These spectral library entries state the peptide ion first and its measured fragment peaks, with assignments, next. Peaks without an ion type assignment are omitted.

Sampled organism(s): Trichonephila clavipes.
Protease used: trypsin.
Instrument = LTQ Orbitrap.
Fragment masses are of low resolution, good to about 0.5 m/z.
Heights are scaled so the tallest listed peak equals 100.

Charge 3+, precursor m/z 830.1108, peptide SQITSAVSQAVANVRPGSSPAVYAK
329.0 5 b3
430.3 3 b4
489.0 9 y10^2+ or a5
566.9 35 y11^2+
570.1 10 b6-18
588.3 9 b6
616.4 15 y12^2+
669.4 9 b7-18 or b14-18^2+
673.6 42 y13^2+
687.3 26 b7
709.2 56 y14^2+
748.2 9 b15-18^2+ or b15-17^2+
756.2 2 b8-18
756.8 25 b15^2+
758.7 33 y15^2+ or y23^3+
774.2 5 b8
794.2 32 y16^2+
858.2 26 y17^2+
884.2 5 b9-18
951.3 80 y19^2+
955.3 4 b10-18
973.4 11 b10
976.5 40 y10
986.9 44 y20^2+
1030.4 40 y21^2+
1054.5 8 b22^2+ or b11-18
1125.5 7 b12-18
1143.4 20 b12
1257.5 9 b13
1339.5 7 b14-17
1356.5 23 b14
1512.9 5 b15
1802.0 100 y18
2143.2 24 y22-17
2160.0 98 y22
2273.0 83 y23
Estimated probability: 99%